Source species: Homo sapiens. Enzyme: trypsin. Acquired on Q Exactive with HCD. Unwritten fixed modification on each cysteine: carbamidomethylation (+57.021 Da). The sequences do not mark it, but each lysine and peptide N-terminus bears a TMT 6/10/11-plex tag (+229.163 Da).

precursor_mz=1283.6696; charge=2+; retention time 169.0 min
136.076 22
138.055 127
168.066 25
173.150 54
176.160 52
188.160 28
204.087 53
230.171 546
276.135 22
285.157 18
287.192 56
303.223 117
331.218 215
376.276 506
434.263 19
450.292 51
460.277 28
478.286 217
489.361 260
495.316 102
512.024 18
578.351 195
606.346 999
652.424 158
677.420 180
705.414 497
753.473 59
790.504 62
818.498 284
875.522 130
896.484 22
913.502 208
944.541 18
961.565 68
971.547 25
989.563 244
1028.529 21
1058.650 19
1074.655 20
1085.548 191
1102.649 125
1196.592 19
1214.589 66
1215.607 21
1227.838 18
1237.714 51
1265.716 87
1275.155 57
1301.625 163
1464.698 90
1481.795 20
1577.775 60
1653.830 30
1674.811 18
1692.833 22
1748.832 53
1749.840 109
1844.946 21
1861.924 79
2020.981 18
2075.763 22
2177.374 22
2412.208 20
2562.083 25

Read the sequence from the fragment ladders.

A precursor at m/z 1283.6696 with charge 2+ means a neutral mass of 2565.325 Da.

y series from the C-terminal end, starting value H2O + H+ (19.018):
y1 376.276: +357.258 = K(+229.16)
y2 489.361: +113.085 = L/I
y3 652.424: +163.063 = Y
y4 753.473: +101.049 = T
y5 913.502: +160.029 = C(+57.02)
y6 1028.529: +115.027 = D
y7 1085.548: +57.019 = G
y8 1214.589: +129.041 = E
y9 1301.625: +87.036 = S
y10 1464.698: +163.073 = Y
y11 1577.775: +113.077 = L/I
y13 1748.832: +171.057 = possibly G + N (order not shown)
y14 1861.924: +113.092 = L/I
What remains between the final y ion and the whole peptide (MH+)? 704.41 = residues not identified by this step

b-ion ladder, read starting at the N-terminus, from a single proton (1.007):
b1 331.218: +330.211 = T with the terminal +229.16
b2 478.286: +147.068 = F
b3 606.346: +128.060 = Q
b4 705.414: +99.068 = V
b5 818.498: +113.084 = L/I
b6 875.522: +57.024 = G
b7 989.563: +114.041 = N
b8 1102.649: +113.086 = L/I
b9 1265.716: +163.067 = Y
b11 1481.795: +216.079 = possibly D + T, or E + S (order not shown)
b13 1653.830: +172.035 = possibly D + G (order not shown)

Assigned peptide TFQVLGNLYSEGDCTYLK, theoretical mass 2565.319 Da. Caveat: nothing in these steps tells L from I.

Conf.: very high
Identified fragments: imm(Y) = 136.076, tag ion = 230.171, FQ internal = 276.135, LGN internal = 285.157, a1 = 303.223, b1 = 331.218, y1 = 376.276, a2 = 450.292, b2-18 = 460.277, b2 = 478.286, y2 = 489.361, a3 = 578.351, b3 = 606.346, y3 = 652.424, a4 = 677.420, b4 = 705.414, y4 = 753.473, a5 = 790.504, b5 = 818.498, b6 = 875.522, y5-17 = 896.484, y5 = 913.502, a7 = 961.565, b7-18 = 971.547, b7 = 989.563, y6 = 1028.529, a8 = 1074.655, y7 = 1085.548, b8 = 1102.649, y8-18 = 1196.592, y8 = 1214.589, a9 = 1237.714, b9 = 1265.716, p-17^2 = 1275.155, y9 = 1301.625, y10 = 1464.698, b11 = 1481.795, y11 = 1577.775, b13 = 1653.830, y13 = 1748.832, y13+i = 1749.840, y14 = 1861.924